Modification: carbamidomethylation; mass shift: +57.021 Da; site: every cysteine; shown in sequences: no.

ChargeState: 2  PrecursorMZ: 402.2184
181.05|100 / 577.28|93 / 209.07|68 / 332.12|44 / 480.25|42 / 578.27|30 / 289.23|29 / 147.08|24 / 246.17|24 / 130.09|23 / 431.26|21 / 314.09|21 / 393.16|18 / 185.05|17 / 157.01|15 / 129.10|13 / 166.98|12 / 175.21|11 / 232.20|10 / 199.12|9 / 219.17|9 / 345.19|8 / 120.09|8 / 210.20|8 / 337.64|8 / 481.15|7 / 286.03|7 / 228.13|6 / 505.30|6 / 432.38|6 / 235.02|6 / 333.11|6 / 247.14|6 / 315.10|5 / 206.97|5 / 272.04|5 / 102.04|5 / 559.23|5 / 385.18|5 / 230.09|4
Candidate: EPPSFVK - 99%
PTMs: none; Formula: C38H58N8O11; Theoretical neutral mass: 802.4225 Da; Error: -0.3 ppm; Intensity explained: 53%; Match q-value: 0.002; Protein match: Titin (TTN, Q8WZ42); Taxon: Homo sapiens
Interpreted peaks:
181.05|100 <unassigned> / 577.28|93 <y5> / 209.07|68 <b2-H2O> / 332.12|44 <unassigned> / 480.25|42 <y4> / 578.27|30 <y5 iso1> / 289.23|29 <y5++> / 147.08|24 <y1> / 246.17|24 <y2> / 130.09|23 <y1-NH3> / 431.26|21 <unassigned> / 314.09|21 <unassigned> / 393.16|18 <unassigned> / 185.05|17 <unassigned> / 157.01|15 <unassigned> / 129.10|13 <y1-H2O> / 166.98|12 <unassigned> / 175.21|11 <unassigned> / 232.20|10 <unassigned> / 199.12|9 <a2> / 219.17|9 <unassigned> / 345.19|8 <unassigned> / 120.09|8 <imm. F> / 210.20|8 <unassigned> / 337.64|8 <y6++> / 481.15|7 <y4 iso1> / 286.03|7 <unassigned> / 228.13|6 <y2-H2O> / 505.30|6 <unassigned> / 432.38|6 <unassigned> / 235.02|6 <unassigned> / 333.11|6 <unassigned> / 247.14|6 <unassigned> / 315.10|5 <unassigned> / 206.97|5 <unassigned> / 272.04|5 <unassigned> / 102.04|5 <a1> / 559.23|5 <y5-H2O> / 385.18|5 <unassigned> / 230.09|4 <unassigned>

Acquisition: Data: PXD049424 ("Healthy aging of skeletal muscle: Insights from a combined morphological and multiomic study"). Material from Homo sapiens was analysed. Experimental condition: material: skeletal muscle biopsy; clinical group: healthy (no neuromuscular disorder); extract: whole tissue protein lysate, tryptic digest. Enzymatic digestion was performed using trypsin. Spectra from Orbitrap Fusion Lumos, fragmentation method HCD. Fragments were measured at unit resolution, so match them within 0.5 m/z.